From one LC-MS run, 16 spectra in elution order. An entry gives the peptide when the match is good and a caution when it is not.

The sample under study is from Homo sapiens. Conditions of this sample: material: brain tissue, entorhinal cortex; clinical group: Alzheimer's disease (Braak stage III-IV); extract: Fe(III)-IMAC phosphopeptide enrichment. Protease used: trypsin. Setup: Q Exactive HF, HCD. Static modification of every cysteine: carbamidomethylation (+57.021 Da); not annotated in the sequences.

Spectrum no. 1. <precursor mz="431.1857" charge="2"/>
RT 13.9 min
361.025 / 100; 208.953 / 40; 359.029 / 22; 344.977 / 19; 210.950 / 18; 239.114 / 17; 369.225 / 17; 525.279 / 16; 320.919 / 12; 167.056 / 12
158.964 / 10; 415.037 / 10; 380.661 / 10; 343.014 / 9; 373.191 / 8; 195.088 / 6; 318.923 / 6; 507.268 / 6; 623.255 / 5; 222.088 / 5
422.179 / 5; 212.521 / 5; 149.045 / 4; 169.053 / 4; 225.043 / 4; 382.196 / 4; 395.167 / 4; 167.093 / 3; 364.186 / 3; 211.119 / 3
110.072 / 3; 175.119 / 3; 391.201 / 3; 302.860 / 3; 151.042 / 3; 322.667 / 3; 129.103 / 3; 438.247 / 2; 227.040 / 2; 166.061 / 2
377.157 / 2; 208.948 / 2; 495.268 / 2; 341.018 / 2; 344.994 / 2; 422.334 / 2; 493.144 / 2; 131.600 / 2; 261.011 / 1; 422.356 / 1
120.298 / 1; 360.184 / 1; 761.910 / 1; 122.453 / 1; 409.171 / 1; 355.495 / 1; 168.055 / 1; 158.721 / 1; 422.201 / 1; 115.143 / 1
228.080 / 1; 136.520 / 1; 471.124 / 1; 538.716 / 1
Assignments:
ion	m/z
b2	239.11
y3	369.23
y5-H3PO4	525.28
y6^2	380.66
y5	623.26
p-H2O^2	422.18
p-H3PO4^2	382.20
b4-H3PO4	395.17
a2	211.12
imm H	110.07
y1	175.12
y4-H3PO4	438.25
b4	493.14
Candidate peptides:
* THSS[+79.9663]PPR - moderate, 75%
* THS[+79.9663]SPPR - very low, 20%

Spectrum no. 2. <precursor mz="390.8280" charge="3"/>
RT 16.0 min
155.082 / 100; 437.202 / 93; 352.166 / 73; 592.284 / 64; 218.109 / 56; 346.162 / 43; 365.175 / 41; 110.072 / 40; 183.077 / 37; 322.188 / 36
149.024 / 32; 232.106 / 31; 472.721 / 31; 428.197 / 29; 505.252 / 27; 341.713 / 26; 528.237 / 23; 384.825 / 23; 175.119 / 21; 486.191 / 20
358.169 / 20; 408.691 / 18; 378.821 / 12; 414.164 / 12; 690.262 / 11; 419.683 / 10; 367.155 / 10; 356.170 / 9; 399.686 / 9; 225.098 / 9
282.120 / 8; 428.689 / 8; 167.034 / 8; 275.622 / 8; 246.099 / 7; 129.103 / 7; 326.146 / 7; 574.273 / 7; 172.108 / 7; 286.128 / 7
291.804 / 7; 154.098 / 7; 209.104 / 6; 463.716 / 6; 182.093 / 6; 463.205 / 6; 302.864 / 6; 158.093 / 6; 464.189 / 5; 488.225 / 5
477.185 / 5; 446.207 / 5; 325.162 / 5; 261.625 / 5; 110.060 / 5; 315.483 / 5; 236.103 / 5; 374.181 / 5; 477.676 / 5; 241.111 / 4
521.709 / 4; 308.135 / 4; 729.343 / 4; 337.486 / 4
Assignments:
ion	m/z
y8-H3PO4^2	437.20
y5-H3PO4	592.28
y6-H3PO4^2	365.18
imm H	110.07
b2-NH3	183.08
y2	322.19
b5-H2O^2	232.11
y9-H3PO4^2	472.72
y4-H3PO4	505.25
p-H2O^3	384.83
y1	175.12
y8^2	486.19
p-H3PO4^3	358.17
y7-H3PO4^2	408.69
y6^2	414.16
y5	690.26
internal SH	225.10
internal GSH	282.12
b6-H2O^2	275.62
b4-H2O	326.15
a2	172.11
b2-H2O	182.09
b5-H2O	463.21
y1-NH3	158.09
b5-NH3	464.19
y8-H2O^2	477.19
y8-NH3^2	477.68
b5^2	241.11
y9^2	521.71
y6-H3PO4	729.34
Candidate peptides:
* QAGSHSNS[+79.9663]FR - high, 95%
Intensity explained: 52%
Order taken from the database: G3-S4, S6-S8

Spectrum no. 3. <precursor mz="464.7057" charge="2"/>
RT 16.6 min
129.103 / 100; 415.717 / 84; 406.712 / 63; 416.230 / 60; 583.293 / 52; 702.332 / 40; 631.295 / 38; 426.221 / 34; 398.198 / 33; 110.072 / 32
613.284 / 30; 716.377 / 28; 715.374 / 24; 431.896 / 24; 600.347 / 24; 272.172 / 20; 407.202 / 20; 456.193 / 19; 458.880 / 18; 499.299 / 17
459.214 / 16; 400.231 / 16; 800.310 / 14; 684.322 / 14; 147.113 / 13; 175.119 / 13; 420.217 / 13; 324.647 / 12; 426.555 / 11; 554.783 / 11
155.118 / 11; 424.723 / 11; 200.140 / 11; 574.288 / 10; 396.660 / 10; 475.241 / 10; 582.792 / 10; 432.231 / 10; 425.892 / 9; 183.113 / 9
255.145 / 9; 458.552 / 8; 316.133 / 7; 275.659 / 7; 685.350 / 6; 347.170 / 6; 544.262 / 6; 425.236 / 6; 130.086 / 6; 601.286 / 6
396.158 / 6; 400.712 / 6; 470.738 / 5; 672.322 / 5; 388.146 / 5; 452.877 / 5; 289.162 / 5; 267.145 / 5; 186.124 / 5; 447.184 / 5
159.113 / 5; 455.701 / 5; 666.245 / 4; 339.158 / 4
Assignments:
ion	m/z
p-H3PO4^2	415.72
y6-H3PO4	702.33
y5-H3PO4	631.30
p-NH3^2	456.19
y6	800.31
y1	175.12
b2	200.14
y3	475.24
b2-NH3	183.11
y4-H3PO4	544.26
y2	289.16
p-H2O^2	455.70
Candidate peptides:
* KASS[+79.9663]WNR - high, 85%
* KAS[+79.9663]SWNR - very low, 10%
Intensity explained: 22%
Order taken from the database: S3-S4

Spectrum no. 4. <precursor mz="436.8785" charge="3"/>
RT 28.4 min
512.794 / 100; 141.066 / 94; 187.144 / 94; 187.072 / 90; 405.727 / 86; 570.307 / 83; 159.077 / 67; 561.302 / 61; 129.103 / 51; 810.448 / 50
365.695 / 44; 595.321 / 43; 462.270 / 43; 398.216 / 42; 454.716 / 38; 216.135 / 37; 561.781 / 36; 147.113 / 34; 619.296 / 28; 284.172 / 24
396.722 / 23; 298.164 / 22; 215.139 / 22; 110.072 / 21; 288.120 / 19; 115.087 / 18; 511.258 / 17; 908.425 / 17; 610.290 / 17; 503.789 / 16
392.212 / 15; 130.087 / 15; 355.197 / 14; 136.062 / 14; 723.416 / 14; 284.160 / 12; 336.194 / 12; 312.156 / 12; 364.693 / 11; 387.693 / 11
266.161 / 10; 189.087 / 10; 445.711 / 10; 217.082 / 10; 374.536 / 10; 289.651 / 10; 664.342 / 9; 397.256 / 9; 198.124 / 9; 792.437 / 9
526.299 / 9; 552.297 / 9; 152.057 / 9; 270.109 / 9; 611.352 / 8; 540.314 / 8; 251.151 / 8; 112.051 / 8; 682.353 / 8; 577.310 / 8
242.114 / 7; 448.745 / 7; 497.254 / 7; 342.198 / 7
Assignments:
ion	m/z
y9-H3PO4^2	512.79
internal TI-CO	187.14
b2	187.07
y7-H3PO4^2	405.73
y10-H3PO4^2	570.31
a2	159.08
y1-H2O	129.10
y7-H3PO4	810.45
y5-H3PO4	595.32
y8-H3PO4^2	462.27
y7^2	454.72
internal SK	216.14
y9^2	561.78
y1	147.11
y10^2	619.30
y2	284.17
y5-H3PO4^2	298.16
internal TI	215.14
imm H	110.07
b3	288.12
y8^2	511.26
y7	908.43
y10-H2O^2	610.29
y1-NH3	130.09
y6-H3PO4	723.42
y2-H2O	266.16
internal DT-CO	189.09
y7-H2O^2	445.71
internal DT	217.08
y3	397.26
internal SK-H2O	198.12
y4	526.30
b3-H2O	270.11
internal LH	251.15
Candidate peptides:
* ADTISKS[+79.9663]ELHK - very high, 99%
Intensity explained: 69%
Order taken from the database: S5-S7

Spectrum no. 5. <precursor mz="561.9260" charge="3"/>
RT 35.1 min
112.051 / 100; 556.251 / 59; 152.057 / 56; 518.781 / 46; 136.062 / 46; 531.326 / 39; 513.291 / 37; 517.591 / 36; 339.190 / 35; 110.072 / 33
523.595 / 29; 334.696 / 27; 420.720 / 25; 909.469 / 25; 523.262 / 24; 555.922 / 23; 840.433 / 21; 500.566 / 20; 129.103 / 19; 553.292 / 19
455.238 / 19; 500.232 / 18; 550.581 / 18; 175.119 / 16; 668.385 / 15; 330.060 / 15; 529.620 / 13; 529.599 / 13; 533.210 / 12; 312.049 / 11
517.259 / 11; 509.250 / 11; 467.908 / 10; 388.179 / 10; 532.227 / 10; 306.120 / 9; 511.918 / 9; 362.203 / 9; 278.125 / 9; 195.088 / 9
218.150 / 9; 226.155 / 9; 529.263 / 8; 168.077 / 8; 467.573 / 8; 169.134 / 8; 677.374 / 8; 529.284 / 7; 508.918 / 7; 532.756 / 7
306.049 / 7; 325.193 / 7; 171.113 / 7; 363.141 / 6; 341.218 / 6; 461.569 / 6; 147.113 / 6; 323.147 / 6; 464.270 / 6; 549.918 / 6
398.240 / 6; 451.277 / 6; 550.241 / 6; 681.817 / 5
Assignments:
ion	m/z
p-NH3^3	556.25
y10^2	518.78
y5	531.33
imm H	110.07
y6^2	334.70
y8^2	420.72
p-H2O^3	555.92
y8	840.43
y14^3 isotope	500.57
y11-H3PO4^2	553.29
y14^3	500.23
y1	175.12
y6	668.39
p-H3PO4^3 isotope	529.60
b3-NH3	306.12
p-H3PO4^3	529.26
b2-H2O	168.08
b4-NH3	363.14
b3	323.15
b6-H3PO4	550.24
Candidate peptides:
* QGHGTS[+79.9663]PVGDHGSLVR - high, 90%
Intensity explained: 37%
Order taken from the database: Q1-G2, G4-S6, P7-V8, G9-D10, G12-V15

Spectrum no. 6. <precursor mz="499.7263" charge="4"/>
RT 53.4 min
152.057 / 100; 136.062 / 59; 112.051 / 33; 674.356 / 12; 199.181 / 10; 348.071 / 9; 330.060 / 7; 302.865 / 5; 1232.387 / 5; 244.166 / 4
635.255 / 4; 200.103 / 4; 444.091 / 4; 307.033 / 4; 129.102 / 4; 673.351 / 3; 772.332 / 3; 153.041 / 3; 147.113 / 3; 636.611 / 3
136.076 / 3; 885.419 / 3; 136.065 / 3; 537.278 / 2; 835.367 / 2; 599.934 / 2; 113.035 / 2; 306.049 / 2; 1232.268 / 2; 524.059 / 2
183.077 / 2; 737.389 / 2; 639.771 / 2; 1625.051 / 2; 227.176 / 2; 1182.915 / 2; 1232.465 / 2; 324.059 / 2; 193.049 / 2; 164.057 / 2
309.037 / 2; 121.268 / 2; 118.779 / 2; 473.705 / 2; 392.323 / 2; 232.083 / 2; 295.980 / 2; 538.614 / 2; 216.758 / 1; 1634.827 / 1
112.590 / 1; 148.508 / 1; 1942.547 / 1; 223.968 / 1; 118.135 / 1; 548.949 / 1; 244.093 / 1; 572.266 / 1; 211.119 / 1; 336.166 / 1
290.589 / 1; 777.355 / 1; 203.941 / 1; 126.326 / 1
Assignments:
ion	m/z
y2	244.17
y5	635.26
b2	200.10
y1-H2O	129.10
y1	147.11
y5-H3PO4	537.28
y7	835.37
b2-NH3	183.08
y7-H3PO4	737.39
y11^2	639.77
y8-NH3^2	473.71
y13^2	777.36
Candidate peptides:
* AQNEFKDEAQSLSHS[+79.9663]PK - moderate, 75%
* AQNEFKDEAQSLS[+79.9663]HSPK - very low, 15%

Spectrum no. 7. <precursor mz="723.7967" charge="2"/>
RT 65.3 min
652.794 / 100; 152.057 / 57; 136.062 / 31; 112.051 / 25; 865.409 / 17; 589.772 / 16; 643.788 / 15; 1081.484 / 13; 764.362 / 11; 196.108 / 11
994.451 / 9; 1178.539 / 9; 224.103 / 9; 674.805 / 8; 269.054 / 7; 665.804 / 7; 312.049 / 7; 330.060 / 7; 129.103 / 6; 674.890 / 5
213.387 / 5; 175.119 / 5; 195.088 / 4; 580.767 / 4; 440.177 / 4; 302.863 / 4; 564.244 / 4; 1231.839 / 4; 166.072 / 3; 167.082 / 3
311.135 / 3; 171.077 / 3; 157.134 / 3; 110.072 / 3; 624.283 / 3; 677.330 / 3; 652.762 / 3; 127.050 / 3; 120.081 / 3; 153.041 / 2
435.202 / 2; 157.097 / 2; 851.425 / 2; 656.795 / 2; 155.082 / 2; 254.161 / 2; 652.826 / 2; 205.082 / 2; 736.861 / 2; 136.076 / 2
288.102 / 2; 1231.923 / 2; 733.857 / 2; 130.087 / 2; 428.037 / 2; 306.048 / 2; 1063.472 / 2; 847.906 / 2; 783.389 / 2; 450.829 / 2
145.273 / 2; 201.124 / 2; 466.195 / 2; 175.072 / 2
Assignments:
ion	m/z
y7	865.41
y10^2	589.77
y9	1081.48
y6	764.36
y8	994.45
y10	1178.54
p-H3PO4^2	674.81
b2	269.05
y1	175.12
y10-H2O^2	580.77
y4	564.24
b2-H3PO4	171.08
y11-H3PO4^2	624.28
y5	677.33
y3	435.20
y9-H2O	1063.47
Candidate peptides:
* TS[+79.9663]PSETSLEMER - high, 95%
Intensity explained: 24%
Order taken from the database: T1-S2, M10-E11

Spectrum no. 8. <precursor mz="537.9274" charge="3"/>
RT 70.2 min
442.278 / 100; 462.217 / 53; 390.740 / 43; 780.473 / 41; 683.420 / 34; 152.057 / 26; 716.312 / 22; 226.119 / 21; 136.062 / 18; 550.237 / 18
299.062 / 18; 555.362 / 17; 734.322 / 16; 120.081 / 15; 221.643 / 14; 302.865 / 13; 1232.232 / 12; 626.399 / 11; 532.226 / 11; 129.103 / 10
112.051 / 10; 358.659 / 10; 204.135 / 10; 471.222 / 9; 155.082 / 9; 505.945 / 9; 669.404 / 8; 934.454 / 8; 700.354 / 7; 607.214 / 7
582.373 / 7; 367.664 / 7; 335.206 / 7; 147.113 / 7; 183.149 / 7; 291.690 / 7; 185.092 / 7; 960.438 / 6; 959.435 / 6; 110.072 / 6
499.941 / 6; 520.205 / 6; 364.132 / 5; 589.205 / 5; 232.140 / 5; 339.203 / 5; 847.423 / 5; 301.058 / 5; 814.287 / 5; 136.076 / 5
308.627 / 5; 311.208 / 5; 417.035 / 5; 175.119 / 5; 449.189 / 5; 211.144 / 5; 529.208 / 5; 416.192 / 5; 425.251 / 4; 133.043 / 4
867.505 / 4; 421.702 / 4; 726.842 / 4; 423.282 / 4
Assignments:
ion	m/z
y4	442.28
y8^2	390.74
y8	780.47
y7	683.42
internal PGA	226.12
b6-H3PO4	550.24
y5	555.36
b8-H3PO4	734.32
y4^2	221.64
y6	626.40
internal PG	155.08
b8-H3PO4^2	367.66
internal LP-CO	183.15
internal PS	185.09
b11-H3PO4 isotope	960.44
b11-H3PO4	959.44
imm H	110.07
b11-H2O^2	520.21
b7-H2O^2	364.13
y2	232.14
internal PGAL	339.20
b8-H2O	814.29
y1	175.12
b5-H2O	449.19
internal LP	211.14
b11^2	529.21
b9-H3PO4^2	416.19
y4-NH3	425.25
y9	867.51
Candidate peptides:
* GSHGQT[+79.9663]PSPGALPLGR - moderate, 65%
* GS[+79.9663]HGQTPSPGALPLGR - very low, 30%

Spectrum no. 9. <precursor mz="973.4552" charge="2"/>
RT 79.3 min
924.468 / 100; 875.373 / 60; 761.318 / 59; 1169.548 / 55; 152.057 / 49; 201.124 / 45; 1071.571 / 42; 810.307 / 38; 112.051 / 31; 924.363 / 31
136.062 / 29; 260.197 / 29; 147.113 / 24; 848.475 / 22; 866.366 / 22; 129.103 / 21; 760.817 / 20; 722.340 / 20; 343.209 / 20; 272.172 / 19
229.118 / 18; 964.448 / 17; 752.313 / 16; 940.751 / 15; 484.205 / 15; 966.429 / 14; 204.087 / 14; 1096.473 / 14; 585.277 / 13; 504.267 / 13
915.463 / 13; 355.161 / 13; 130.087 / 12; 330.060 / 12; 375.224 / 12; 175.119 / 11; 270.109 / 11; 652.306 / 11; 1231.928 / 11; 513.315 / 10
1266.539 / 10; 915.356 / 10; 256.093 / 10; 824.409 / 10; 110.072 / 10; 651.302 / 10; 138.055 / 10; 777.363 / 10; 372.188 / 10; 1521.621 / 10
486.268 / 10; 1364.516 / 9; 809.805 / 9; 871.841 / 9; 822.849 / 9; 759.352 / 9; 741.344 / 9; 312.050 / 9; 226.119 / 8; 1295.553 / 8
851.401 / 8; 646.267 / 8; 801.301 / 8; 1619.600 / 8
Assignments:
ion	m/z
p-H3PO4^2	924.47
y11	1169.55
b2	201.12
y11-H3PO4	1071.57
y8	848.48
y3	343.21
p-H2O^2	964.45
y11^2	585.28
y1	175.12
y5	513.32
y17-H3PO4^2	824.41
imm H	110.07
b8	777.36
b8-H2O	759.35
b7-H2O	646.27
Candidate peptides:
* SLSSSDSLPGS[+79.9663]PTHGLPAR - high, 90%
Intensity explained: 31%
Order taken from the database: S1-L2, S3-L8, P9-S11, P12-H14, G15-L16, P17-A18

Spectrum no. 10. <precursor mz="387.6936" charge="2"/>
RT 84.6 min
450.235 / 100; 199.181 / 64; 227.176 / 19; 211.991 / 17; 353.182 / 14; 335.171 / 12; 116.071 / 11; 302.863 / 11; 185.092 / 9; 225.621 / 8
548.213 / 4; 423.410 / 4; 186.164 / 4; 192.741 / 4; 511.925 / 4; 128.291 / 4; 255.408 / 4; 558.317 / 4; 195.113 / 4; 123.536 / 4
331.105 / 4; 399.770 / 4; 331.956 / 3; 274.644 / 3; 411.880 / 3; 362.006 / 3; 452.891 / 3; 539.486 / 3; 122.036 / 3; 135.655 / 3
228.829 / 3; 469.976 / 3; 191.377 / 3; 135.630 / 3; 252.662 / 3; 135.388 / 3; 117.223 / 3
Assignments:
ion	m/z
y5-H3PO4	450.24
a2	199.18
b2	227.18
y4-H3PO4	353.18
y1	116.07
y2-H3PO4	185.09
y5	548.21
internal PP	195.11
Candidate peptides:
* LIPPAS[+79.9663]P - moderate, 75%
* LLPPAS[+79.9663]P - very low, 10%
* ILPPAS[+79.9663]P - very low, 10%

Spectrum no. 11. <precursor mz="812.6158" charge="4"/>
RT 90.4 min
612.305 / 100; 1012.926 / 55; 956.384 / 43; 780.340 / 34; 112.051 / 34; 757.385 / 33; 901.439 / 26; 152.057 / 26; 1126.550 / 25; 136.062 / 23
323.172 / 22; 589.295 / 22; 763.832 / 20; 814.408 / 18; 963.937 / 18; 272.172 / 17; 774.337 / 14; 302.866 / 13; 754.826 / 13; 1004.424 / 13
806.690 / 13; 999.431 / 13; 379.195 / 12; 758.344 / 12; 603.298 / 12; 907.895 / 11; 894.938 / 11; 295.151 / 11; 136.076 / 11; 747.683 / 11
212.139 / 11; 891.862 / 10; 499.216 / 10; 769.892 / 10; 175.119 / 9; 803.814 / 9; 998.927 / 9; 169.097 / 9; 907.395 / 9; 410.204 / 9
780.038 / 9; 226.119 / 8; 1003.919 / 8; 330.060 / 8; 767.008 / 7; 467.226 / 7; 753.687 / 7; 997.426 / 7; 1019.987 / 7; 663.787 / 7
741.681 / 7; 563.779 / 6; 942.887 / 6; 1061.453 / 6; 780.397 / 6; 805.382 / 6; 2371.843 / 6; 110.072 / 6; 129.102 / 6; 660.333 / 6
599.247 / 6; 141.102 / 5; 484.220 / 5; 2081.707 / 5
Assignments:
ion	m/z
y12^2	612.31
b17^2	1012.93
b16^2	956.38
y7	757.39
y9	901.44
y11	1126.55
internal PPQ	323.17
y5	589.30
y8	814.41
b17-H3PO4^2	963.94
internal PHEHIC	774.34
b17-H2O^2 isotope	1004.42
y7^2	379.20
y12-H2O^2	603.30
b16-H3PO4^2 isotope	907.90
y5^2	295.15
b15^2	891.86
b5-H3PO4	499.22
y1	175.12
internal PA	169.10
b16-H3PO4^2	907.40
internal PPQS	410.20
internal PQ	226.12
b17-H2O^2	1003.92
internal PPQSG	467.23
y11^2	563.78
b18^2	1061.45
imm H	110.07
y6	660.33
internal PA-CO	141.10
Candidate peptides:
* TGEQT[+79.9663]PPHEHICLSDELPPQSGPAPTTDR - moderate, 70%
* T[+79.9663]GEQTPPHEHICLSDELPPQSGPAPTTDR - very low, 10%
* TGEQTPPHEHICLS[+79.9663]DELPPQSGPAPTTDR - very low, 5%

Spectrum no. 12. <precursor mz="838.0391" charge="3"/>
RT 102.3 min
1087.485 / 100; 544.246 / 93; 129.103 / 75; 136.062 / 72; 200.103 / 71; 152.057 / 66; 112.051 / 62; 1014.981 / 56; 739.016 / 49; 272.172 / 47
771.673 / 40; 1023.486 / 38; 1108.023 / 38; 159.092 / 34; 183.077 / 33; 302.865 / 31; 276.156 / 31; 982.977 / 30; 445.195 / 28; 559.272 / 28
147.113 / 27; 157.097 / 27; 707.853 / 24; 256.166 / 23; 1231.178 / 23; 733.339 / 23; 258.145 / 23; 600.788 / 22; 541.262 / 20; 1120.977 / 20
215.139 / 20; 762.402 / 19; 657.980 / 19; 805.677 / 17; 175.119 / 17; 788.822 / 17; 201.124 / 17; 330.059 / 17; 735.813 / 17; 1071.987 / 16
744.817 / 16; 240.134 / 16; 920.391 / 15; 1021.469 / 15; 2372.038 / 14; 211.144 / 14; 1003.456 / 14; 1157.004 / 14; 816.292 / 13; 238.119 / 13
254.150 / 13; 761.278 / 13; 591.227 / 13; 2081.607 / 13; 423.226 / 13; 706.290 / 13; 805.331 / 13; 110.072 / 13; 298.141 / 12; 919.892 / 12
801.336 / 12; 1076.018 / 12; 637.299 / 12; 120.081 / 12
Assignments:
ion	m/z
y9	1087.49
y9^2	544.25
b2	200.10
y18-H3PO4^2	1014.98
y19^3	771.67
y9-CH4SO	1023.49
y19-H3PO4^2	1108.02
imm W	159.09
b2-NH3	183.08
y7^2	445.20
y12^2	707.85
y10^2	600.79
y1	175.12
y19^2	1157.00
imm H	110.07
y5	637.30
Candidate peptides:
* AQWGS[+79.9663]NM[+15.9949]QVTLIPTHDSEVM[+15.9949]R - moderate, 80%
* AQWGSNM[+15.9949]QVT[+79.9663]LIPTHDSEVM[+15.9949]R - very low, 10%

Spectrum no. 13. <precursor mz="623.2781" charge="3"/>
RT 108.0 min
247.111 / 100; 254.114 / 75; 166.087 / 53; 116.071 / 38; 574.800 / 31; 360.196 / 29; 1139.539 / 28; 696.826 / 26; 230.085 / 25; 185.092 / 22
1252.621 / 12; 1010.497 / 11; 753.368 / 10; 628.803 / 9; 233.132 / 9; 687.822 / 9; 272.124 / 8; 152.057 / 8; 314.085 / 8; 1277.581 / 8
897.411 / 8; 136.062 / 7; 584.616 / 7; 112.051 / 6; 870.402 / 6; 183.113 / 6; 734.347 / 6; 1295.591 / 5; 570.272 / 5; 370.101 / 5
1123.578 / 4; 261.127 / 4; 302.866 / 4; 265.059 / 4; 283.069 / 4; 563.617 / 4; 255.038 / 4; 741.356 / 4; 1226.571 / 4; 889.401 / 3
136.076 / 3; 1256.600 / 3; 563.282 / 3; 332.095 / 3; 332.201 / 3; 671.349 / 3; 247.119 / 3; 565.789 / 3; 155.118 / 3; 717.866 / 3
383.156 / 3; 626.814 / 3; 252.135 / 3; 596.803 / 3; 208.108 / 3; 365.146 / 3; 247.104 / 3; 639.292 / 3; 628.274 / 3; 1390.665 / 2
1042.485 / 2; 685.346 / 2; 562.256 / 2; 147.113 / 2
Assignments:
ion	m/z
b2	247.11
y1	116.07
b3	360.20
y2-H3PO4	185.09
b11^2	628.80
y3-H3PO4	272.12
b2-CH4SO	183.11
y3	370.10
y2-H2O	265.06
y2	283.07
internal PHTEYI	741.36
imm Y	136.08
b11	1256.60
a3	332.20
internal PHTEY	628.27
b12^2	685.35
Candidate peptides:
* VM[+15.9949]IPTAPHTEYIESS[+79.9663]P - high, 90%
Intensity explained: 36%
Order taken from the database: V1-M2, P4-Y11

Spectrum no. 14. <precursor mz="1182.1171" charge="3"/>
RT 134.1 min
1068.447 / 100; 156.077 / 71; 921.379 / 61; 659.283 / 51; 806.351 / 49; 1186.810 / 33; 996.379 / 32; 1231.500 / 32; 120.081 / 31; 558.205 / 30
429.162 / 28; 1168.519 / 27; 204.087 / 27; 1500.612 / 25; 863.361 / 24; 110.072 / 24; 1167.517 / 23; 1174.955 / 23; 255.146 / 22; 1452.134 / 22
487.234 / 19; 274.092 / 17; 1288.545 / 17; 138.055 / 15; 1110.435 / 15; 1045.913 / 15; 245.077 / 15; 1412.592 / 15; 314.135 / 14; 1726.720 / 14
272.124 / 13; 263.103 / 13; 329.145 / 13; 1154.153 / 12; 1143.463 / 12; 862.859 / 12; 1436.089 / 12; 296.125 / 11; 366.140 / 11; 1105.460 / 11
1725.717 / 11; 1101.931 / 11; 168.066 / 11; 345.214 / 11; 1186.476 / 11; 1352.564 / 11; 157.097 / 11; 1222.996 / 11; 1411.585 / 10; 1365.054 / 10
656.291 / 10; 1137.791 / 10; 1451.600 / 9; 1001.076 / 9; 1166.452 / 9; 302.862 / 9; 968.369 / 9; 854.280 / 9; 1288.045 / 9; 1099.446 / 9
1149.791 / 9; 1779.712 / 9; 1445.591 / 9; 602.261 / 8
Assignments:
ion	m/z
y16^2	996.38
y20^2	1231.50
imm F	120.08
imm H	110.07
y19^2	1174.96
y21^2 isotope	1288.55
y18^2	1110.44
y17^2	1045.91
b2	245.08
y18-NH3^2	1101.93
y22^2	1352.56
y20-NH3^2	1223.00
y19-NH3^2	1166.45
y21^2	1288.05
y24^2	1445.59
Candidate peptides:
* EDNS[+79.9663]EGEEILEEVGGDLEEEDDHHM[+15.9949]EFCR - high, 90%
Intensity explained: 21%
Order taken from the database: E1-D2, N3-E5, G6-E7, G14-R29

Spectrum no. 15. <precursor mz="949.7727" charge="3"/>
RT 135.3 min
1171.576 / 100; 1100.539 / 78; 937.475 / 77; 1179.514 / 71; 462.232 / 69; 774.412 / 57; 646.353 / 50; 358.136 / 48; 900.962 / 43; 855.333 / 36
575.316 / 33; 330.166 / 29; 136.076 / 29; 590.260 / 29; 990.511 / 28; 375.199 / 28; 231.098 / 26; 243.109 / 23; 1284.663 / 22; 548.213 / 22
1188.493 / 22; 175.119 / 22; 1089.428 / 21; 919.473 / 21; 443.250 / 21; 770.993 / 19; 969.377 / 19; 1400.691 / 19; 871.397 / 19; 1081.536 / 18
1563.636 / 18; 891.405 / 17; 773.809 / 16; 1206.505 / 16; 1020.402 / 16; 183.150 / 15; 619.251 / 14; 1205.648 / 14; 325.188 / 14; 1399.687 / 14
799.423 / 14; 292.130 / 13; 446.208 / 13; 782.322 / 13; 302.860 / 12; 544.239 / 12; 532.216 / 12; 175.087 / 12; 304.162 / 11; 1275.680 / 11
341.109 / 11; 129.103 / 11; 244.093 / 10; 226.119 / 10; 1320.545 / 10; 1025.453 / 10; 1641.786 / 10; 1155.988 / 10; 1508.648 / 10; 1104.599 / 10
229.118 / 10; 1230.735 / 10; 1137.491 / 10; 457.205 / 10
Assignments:
ion	m/z
y10	1171.58
y9	1100.54
y8	937.48
y4	462.23
y7	774.41
y6	646.35
internal NQD	358.14
y5	575.32
imm Y	136.08
y3	375.20
internal NQ	243.11
y11	1284.66
b5	548.21
b12-H2O	1188.49
y1	175.12
b11-H2O	1089.43
y8-H2O	919.47
y12 isotope	1400.69
b15	1563.64
b12	1206.51
b10	1020.40
b6	619.25
y12	1399.69
internal YQ	292.13
internal PS[+79.9663]PVA	532.22
y2	304.16
internal QD	244.09
b13	1320.55
y14	1641.79
internal DI	229.12
internal VNQD	457.21
Candidate peptides:
* SPS[+79.9663]PVANTDASVNQDIAYYQALSAER - low, 50%
* S[+79.9663]PSPVANTDASVNQDIAYYQALSAER - low, 40%

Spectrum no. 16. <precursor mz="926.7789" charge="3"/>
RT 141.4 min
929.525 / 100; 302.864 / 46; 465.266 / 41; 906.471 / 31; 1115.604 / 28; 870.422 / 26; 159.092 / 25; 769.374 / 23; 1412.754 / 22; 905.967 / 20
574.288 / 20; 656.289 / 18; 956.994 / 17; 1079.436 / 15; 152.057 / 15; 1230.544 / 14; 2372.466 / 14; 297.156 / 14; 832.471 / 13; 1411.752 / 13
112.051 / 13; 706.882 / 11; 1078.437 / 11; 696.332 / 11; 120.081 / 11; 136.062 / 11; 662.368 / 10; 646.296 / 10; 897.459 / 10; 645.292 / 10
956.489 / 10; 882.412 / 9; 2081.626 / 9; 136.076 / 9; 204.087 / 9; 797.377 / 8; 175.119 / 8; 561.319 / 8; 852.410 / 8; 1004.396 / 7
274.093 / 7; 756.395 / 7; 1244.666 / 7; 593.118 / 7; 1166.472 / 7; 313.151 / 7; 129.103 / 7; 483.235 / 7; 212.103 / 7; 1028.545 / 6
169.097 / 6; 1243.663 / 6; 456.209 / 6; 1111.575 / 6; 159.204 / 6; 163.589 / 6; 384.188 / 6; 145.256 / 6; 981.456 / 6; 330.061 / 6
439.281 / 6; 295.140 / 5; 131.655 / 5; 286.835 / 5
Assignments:
ion	m/z
y8	929.53
y8^2	465.27
y16^2 isotope	906.47
y9	1115.60
b9-H3PO4	870.42
imm W	159.09
b8-H3PO4	769.37
y12 isotope	1412.75
y16^2	905.97
b7-H3PO4	656.29
y17^2 isotope	956.99
internal PAQ	297.16
y7	832.47
y12	1411.75
y5	662.37
y16-NH3^2	897.46
y17^2	956.49
y1	175.12
y4	561.32
y10 isotope	1244.67
internal TPN	313.15
internal PAQW	483.24
internal PN	212.10
internal PA	169.10
y10	1243.66
b5-H3PO4	456.21
internal SPAQ	384.19
internal TPN-H2O	295.14
Candidate peptides:
* T[+79.9663]GSLDEALTPNTSPAQWPGITCLIR - low, 50%
* TGS[+79.9663]LDEALTPNTSPAQWPGITCLIR - low, 50%